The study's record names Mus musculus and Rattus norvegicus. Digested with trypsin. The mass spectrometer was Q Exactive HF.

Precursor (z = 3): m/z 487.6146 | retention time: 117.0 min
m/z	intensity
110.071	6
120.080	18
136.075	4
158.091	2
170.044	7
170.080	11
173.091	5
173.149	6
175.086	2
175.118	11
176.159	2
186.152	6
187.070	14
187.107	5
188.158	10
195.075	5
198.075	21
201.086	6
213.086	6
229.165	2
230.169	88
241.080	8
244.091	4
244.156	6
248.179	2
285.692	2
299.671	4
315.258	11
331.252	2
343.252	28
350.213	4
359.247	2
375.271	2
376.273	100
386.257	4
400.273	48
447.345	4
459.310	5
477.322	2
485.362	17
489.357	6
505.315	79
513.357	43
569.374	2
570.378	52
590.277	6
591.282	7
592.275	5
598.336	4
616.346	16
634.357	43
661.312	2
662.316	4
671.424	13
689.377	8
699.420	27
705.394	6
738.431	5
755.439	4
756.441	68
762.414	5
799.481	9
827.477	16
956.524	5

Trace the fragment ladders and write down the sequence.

Since the precursor at m/z 487.6146 has charge 3+, its neutral mass is 1459.822 Da.

The y ladder begins at 19.018 (water plus a proton) and is read from the C-terminus:
y1 376.273: +357.255 = K(+229.16)
y2 505.315: +129.042 = E
y3 634.357: +129.042 = E
y4 705.394: +71.037 = A
y5 762.414: +57.020 = G
Mass difference, last y ion to MH+: 698.42 = an unread stretch

b series, read from the N-terminus, beginning at a proton (1.007):
b1 343.252: +342.245 = L/I with the terminal +229.16
b2 400.273: +57.021 = G
b3 513.357: +113.084 = L/I
b4 570.378: +57.021 = G
b5 699.420: +129.042 = E
b6 756.441: +57.021 = G
b7 827.477: +71.036 = A
b8 956.524: +129.047 = E
Going from the last b ion to the whole peptide (MH+ minus water): 486.29 = possibly E + K(+229.16) (order not shown)

(+229.16)-LGLGEGAEEK(+229.16), calculated mass 1459.829 Da, is the peptide that was matched. These steps cannot tell L from I.

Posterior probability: 0.99
Fragment assignments: 173.091 internal AE-CO, 187.070 internal GE, 201.086 internal AE, 230.169 whole tag, 244.091 internal GEG, 244.156 y2-H2O++, 315.258 a1, 343.252 b1, 359.247 y1-NH3, 376.273 y1, 400.273 b2, 485.362 a3, 505.315 y2, 513.357 b3, 570.378 b4, 616.346 y3-H2O, 634.357 y3, 671.424 a5, 699.420 b5, 705.394 y4, 738.431 b6-H2O, 756.441 b6, 762.414 y5, 799.481 a7, 827.477 b7, 956.524 b8